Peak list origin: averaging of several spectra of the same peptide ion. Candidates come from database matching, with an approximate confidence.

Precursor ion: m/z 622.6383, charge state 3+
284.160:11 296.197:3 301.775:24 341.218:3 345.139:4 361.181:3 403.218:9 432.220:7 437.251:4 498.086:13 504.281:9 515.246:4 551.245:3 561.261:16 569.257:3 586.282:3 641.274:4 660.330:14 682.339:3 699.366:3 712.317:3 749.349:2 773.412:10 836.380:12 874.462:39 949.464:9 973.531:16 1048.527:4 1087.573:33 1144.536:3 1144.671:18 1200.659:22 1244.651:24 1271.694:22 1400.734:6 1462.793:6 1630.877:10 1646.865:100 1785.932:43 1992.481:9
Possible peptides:
  GLT[Phospho]NEALNVTLVEAGER	0.60
  GLTNEALNVT[Phospho]LVEAGER	0.40
The fragments leave the site open.
Species: Escherichia coli
Labelled peaks (first sequence): 874.462 [y8] | 1087.573 [y10] | 1200.659 [y11] | 1271.694 [y12] | 561.261 [y5] | 973.531 [y9] | 660.330 [y6] | 773.412 [y7] | 432.220 [y4] | 1400.734 [y13] | 361.181 [y3]

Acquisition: Derived from Escherichia coli. Fragmentation by HCD.